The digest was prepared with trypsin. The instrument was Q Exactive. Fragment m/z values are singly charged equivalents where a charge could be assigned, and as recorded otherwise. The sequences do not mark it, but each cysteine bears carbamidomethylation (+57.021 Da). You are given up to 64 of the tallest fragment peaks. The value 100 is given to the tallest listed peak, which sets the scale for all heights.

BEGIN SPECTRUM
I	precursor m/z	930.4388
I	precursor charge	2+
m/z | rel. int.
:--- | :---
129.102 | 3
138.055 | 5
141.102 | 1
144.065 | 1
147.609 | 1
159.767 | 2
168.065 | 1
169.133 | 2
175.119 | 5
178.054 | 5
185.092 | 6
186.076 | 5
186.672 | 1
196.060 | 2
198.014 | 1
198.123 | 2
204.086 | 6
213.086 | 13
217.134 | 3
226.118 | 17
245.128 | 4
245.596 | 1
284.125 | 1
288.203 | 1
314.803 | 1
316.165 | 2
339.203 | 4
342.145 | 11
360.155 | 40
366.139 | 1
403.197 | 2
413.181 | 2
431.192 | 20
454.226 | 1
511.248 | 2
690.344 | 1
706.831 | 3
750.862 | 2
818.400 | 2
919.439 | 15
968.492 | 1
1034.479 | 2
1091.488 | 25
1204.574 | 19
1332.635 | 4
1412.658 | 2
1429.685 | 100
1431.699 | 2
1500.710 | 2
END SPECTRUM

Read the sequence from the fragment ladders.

The neutral mass is 1858.863 Da for the 2+ precursor at m/z 930.4388.

y ladder (C-terminus first), start = water + proton (19.018):
y1 175.119: +156.101 = R
y2 288.203: +113.084 = L/I
y? 818.400: +530.197 = residues left unassigned
y? 919.439: +101.039 = T
y? 1034.479: +115.040 = D
y? 1091.488: +57.009 = G
y? 1204.574: +113.086 = L/I
y? 1332.635: +128.061 = Q
y? 1429.685: +97.050 = P
y? 1500.710: +71.025 = A
Mass difference, last y ion to MH+: 359.16 = residues left unassigned

Start at 1.007 (a proton) and follow the b series from the N-terminus:
b2 213.086: +212.079 = a gap consistent with D + P
b3 360.155: +147.069 = F
b4 431.192: +71.037 = A

Partial sequence: [212.079]FAPQLGDT[530.197]LR. L is written for L/I.

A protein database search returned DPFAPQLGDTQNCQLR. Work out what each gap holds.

212.079: DP, 212.080 by calculation
530.197: QNC[Carbamidomethyl]Q, 530.191 by calculation
Total: 1858.863 Da calculated, 1858.863 Da from the precursor.

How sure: 99%
What each peak is: y1 175.119; a2 185.092; int. PQ-CO 198.123; b2 213.086; int. PF-CO 217.134; int. PQ 226.118; int. PF 245.128; y2 288.203; int. PFA 316.165; int. PQL 339.203; b3-H2O 342.145; b3 360.155; a4 403.197; b4-H2O 413.181; b4 431.192; int. PQLGD 511.248; y12-NH3++ 706.831; y13++ 750.862; y6 818.400; y7 919.439; y8 1034.479; y9 1091.488; y10 1204.574; y11 1332.635; y12-NH3 1412.658; y12 1429.685; y13 1500.710